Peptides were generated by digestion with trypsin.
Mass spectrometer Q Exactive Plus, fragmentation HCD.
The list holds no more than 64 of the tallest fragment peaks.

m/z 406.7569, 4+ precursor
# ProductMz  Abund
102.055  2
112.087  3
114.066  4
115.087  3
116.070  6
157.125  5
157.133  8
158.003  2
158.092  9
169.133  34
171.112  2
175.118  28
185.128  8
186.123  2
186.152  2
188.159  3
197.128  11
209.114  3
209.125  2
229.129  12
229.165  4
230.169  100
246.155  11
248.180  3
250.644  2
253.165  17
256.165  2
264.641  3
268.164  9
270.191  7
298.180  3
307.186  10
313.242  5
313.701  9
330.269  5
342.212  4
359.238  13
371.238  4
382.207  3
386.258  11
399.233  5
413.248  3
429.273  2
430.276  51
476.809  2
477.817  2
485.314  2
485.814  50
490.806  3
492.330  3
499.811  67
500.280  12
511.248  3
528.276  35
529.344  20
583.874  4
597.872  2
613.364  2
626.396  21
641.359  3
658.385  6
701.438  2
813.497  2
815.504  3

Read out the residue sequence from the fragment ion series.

Precursor neutral mass is 1622.998 Da (m/z 406.7569, charge state 4+).

Take water plus a proton (19.018) as the start and read the y series from the C-terminus:
y1 175.118: +156.100 = R
y2 246.155: +71.037 = A
y3 359.238: +113.083 = L/I
y4 430.276: +71.038 = A
y5 529.344: +99.068 = V
y6 626.396: +97.052 = P
From the last y ion to the whole peptide (MH+): 997.61 = an unread stretch

We read the b series from the N-terminus, starting from a proton (1.007):
b2 270.191: +269.184 = tentatively L/I + R, order unknown
b3 399.233: +129.042 = E
b4 528.276: +129.043 = E
b5 641.359: +113.083 = L/I

b 641.359 plus y 626.396 differs from the neutral mass plus two protons by 357.26 = K(+229.16)

Combined: <269.184>EELK(+229.16)PVALAR. These steps give only the mass of each gap. Each L may be isoleucine.

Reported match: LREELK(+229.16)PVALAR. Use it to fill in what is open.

- LR: calculated 269.185, observed 269.184
Whole peptide: calculated 1623.003 Da, measured 1622.998.

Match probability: 99%
Ions assigned:
ion	m/z
cleaved tag	230.169
b6²⁺	499.811
y4	430.276
b4	528.276
PV-CO internal	169.133
y1	175.118
y6	626.396
y5	529.344
b2-NH3	253.165
y3	359.238
a4	500.280
y2-NH3	229.129
y2	246.155
PV internal	197.128
y1-NH3	158.092
y6²⁺	313.701
PVA internal	268.164
AL internal	185.128
AL-CO internal	157.133
b2	270.191
b3	399.233
y3-NH3	342.212
a3	371.238
b5	641.359
b4²⁺	264.641
b6-H2O²⁺	490.806
y7²⁺	492.330
y4-NH3	413.248
immonium R-NH3	112.087
b3-NH3	382.207
b4-NH3	511.248
b8²⁺	597.872
a5	613.364
immonium E	102.055
ALA internal	256.165
VA internal	171.112